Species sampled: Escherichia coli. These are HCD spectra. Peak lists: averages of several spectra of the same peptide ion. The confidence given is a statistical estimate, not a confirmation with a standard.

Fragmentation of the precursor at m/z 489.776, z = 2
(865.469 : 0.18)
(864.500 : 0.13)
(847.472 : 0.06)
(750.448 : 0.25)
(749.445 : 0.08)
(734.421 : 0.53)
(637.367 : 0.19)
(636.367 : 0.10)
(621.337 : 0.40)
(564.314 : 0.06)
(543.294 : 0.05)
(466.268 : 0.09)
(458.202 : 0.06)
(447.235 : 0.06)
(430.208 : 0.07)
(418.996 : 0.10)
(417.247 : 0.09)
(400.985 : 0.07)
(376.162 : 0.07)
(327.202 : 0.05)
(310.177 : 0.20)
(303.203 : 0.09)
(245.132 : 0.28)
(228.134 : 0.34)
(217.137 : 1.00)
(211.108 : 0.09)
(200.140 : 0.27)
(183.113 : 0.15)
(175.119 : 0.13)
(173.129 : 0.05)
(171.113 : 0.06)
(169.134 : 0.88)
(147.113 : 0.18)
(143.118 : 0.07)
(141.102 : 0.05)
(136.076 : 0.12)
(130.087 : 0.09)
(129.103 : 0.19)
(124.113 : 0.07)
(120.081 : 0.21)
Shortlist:
- IMIGFNGVK - 99%
Formula: C45H75N11O11S | Calculated monoisotopic mass: 977.5368 Da | Share of listed intensity explained: 49% | Bond coverage: 7 of 8
Ion assignments:
F immonium: 120.081
y1-H2O: 129.103
y1-NH3: 130.087
internal IG-CO: 143.118
y1: 147.113
internal IG: 171.113
a2: 217.137
b2: 245.132
y3: 303.203
internal GFNG: 376.162
y4: 417.247
y5: 564.314
y6: 621.337
y7: 734.421
y8: 865.469